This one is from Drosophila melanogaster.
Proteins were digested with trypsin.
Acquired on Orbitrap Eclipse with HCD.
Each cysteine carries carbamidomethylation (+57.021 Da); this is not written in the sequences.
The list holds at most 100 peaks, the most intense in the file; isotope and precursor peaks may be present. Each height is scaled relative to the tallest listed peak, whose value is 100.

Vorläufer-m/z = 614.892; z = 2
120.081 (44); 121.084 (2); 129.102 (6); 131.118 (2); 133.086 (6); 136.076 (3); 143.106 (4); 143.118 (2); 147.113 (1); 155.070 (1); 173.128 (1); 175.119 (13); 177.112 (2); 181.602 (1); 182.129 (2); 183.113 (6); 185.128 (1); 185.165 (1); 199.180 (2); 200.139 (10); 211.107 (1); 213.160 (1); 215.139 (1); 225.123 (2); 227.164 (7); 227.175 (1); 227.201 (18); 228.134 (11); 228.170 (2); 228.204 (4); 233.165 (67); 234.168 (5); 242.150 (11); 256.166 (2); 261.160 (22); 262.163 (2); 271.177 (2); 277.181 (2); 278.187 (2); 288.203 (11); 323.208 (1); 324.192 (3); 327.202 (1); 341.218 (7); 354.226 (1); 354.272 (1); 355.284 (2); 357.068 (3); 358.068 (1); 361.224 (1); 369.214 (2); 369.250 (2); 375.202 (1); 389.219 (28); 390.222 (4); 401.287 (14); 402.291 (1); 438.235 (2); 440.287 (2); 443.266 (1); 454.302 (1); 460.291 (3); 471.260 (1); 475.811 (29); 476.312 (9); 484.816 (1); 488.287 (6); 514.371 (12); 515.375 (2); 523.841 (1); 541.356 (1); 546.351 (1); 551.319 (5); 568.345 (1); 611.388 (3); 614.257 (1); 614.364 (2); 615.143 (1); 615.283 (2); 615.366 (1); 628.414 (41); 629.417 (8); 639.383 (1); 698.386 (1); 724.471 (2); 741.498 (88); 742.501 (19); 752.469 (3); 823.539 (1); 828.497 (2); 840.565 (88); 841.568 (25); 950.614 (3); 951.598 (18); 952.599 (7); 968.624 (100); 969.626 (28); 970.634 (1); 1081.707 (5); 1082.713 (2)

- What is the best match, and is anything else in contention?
  FLQVLNLILR 99%

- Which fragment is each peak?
    175.119 y1+
  288.203 y2+
  401.287 y3+
  514.371 y4+
  628.414 y5+
  741.498 y6+
  840.565 y7+
  968.624 y8+
  484.816 y8++
  1081.707 y9+
  541.356 y9++
  261.160 b2+
  389.219 b3+
  488.287 b4+
  828.497 b7+
  271.177 y2-NH3+
  611.388 y5-NH3+
  724.471 y6-NH3+
  823.539 y7-NH3+
  951.598 y8-NH3+
  471.260 b4-NH3+
  698.386 b6-NH3+
  233.165 a2+
  361.224 a3+
  460.291 a4+
  185.165 internal VL-CO
  199.180 internal LI-CO
  200.139 internal QV-CO
  213.160 internal VL
  227.175 internal LI
  228.134 internal QV
  242.150 internal LQ
  327.202 internal VLN
  341.218 internal LQV
  440.287 internal VLNL
  454.302 internal LQVL
  120.081 imm(F)
  121.084 imm(F) iso1
  234.168 a2+ iso1
  262.163 b2+ iso1
  390.222 b3+ iso1
  402.291 y3+ iso1
  515.375 y4+ iso1
  629.417 y5+ iso1
  742.501 y6+ iso1
  841.568 y7+ iso1
  952.599 y8-NH3+ iso1
  969.626 y8+ iso1
  970.634 y8+ iso2
  1082.713 y9+ iso1

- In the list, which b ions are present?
  b2, b3, b4 and b7.